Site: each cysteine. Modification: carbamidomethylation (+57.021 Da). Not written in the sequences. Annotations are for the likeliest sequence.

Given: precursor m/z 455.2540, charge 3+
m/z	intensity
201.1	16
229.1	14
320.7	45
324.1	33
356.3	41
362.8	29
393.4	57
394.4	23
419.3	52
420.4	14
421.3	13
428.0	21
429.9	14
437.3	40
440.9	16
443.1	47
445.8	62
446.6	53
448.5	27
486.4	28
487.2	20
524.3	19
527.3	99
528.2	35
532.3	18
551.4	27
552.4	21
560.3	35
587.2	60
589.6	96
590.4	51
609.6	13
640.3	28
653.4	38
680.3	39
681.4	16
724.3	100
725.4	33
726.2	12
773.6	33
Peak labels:
m/z 524.3: y_4
m/z 653.4: y_5
m/z 724.3: y_6
m/z 362.8: y_6^2
m/z 419.3: y_7^2
m/z 527.3: b_5
m/z 640.3: b_6
m/z 320.7: b_6^2
m/z 356.3: b_7^2
m/z 609.6: b_11^2 or y_11-H2O^2
m/z 528.2: b_5 13C
m/z 725.4: y_6 13C
Sequence: KSPDVIAEYTLK
Confidence: near certain, 99%
Formula: C62H102N14O20; Monoisotopic mass: 1362.7395 Da; Intensity explained: 37%; Taxon: Ceratopteris richardii; Neutral mass: 1362.740 Da

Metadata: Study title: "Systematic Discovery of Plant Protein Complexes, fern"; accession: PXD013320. The sample was prepared from Ceratopteris richardii. Conditions of this sample: run type: fraction series; material: frond extract; extract: native extract, size exclusion chromatography. Proteins were proteolysed with trypsin. Which instrument? Orbitrap Fusion. Fragment m/z values are accurate only to about 0.5.